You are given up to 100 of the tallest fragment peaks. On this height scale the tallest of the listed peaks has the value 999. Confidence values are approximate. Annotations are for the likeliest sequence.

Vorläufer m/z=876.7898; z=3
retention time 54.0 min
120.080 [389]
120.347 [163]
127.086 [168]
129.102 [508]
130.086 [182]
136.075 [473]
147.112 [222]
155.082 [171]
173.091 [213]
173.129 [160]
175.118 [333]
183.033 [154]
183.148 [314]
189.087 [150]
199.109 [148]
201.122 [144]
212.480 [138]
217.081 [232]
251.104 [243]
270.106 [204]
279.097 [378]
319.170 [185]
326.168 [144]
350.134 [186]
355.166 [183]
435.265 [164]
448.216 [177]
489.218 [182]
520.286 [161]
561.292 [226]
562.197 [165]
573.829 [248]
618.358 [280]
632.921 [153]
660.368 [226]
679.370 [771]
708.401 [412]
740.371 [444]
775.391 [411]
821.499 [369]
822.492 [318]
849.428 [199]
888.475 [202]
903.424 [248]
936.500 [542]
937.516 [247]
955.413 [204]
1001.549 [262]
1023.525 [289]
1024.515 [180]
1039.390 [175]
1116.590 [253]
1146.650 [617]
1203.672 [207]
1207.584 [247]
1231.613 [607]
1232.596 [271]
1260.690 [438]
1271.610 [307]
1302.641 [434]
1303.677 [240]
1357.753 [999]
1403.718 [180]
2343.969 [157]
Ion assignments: 175.118 [y1] | 435.265 [y3] | 708.401 [y6] | 821.499 [y7] | 936.500 [y8] | 1146.650 [y10] | 573.829 [y10^2] | 1203.672 [y11] | 1260.690 [y12] | 1357.753 [y13] | 679.370 [y13^2] | 1116.590 [y21^2] | 199.109 [b4^2] | 740.371 [b7] | 1023.525 [b10] | 1271.610 [b12] | 326.168 [internal PLD] | 120.080 [imm F]
What it could be: {"KGNPPVM[Oxidation]PSVM[Oxidation]TPGGPLDLSSVLFR": "99%"}
Elemental formula: C116H190N30O35S2
Calculated monoisotopic mass: 2627.3451 Da
Precursor error: +0.9 ppm
Matched intensity: 39%
Bond coverage: 12 of 24
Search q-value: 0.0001
Neutral mass: 2627.348 Da
Order not fixed by the main ion series: K1-P4, P5-M7, P8-V10, M11-T12, P16-L17, S20-V22, L23-F24
Looks chimeric with: YDATADDLIDVIEGSR, 2+, precursor 876.92. Ions: 279.097 [b2] | 319.170 [y3] | 350.134 [b3] | 448.216 [y4] | 660.368 [y6] | 775.391 [y7] | 888.475 [y8] | 1231.613 [y11] | 1302.641 [y12]

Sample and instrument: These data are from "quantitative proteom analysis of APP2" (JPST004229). Sample from Arabidopsis thaliana. The study examines how Rubisco large subunit (RbcL) in Arabidopsis is processed at its N-terminus by chloroplast aminopeptidases (MetAP1C, AMPP2) and the acetyltransferase GNAT7. It asks how disrupting this pathway affects Rubisco assembly, stimulation and stability. This dataset is a quantitative proteome analysis related to AMPP2. Proteins were proteolysed with trypsin. Acquisition: HCD on Orbitrap Exploris 480.